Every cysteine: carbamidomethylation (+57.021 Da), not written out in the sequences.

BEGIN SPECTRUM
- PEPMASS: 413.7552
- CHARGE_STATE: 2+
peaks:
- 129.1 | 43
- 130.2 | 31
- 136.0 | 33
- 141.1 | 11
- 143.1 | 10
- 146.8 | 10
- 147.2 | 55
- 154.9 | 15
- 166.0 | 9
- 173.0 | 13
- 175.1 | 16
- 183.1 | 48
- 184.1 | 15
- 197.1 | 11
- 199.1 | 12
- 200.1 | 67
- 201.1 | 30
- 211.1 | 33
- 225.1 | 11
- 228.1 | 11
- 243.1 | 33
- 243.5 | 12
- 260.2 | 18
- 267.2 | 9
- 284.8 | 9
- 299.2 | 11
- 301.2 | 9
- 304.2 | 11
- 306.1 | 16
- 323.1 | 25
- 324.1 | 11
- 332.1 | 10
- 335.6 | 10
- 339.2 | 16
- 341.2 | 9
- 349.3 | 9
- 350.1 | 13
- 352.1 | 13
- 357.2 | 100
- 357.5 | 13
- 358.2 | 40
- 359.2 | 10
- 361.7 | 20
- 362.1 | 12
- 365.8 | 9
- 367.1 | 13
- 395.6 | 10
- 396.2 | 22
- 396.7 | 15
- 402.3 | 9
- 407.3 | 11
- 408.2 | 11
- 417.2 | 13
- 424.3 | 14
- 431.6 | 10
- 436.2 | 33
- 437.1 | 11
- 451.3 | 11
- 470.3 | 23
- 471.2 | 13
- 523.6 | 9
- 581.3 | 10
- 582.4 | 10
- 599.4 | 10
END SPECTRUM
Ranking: {"NLEIPIK": 0.95, "NIELPLK": 0.05}
These differ only by I and L, which have the same mass.
Modifications: none; Molecular formula: C38H67N9O11; Theoretical neutral mass: 825.4960 Da; Precursor mass error: -0.2 ppm; Backbone bonds with an ion: 3 of 6; Measured neutral mass: 825.496 Da
Annotation, taking the likeliest candidate: 129.1 y1-H2O; 147.2 y1; 200.1 a2; 211.1 b2-NH3; 228.1 b2; 260.2 y2; 339.2 y3-H2O or b3-H2O; 357.2 b3 or y3; 470.3 y4 or b4; 581.3 y5-H2O; 599.4 y5

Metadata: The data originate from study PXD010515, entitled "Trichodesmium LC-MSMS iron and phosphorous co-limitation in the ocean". The sample originates from Trichodesmium erythraeum IMS101. Recorded for this sample: strain: IMS101. Proteolysis: trypsin. Instrument | Orbitrap Fusion. Fragments were measured at unit resolution, so match them within 0.5 m/z.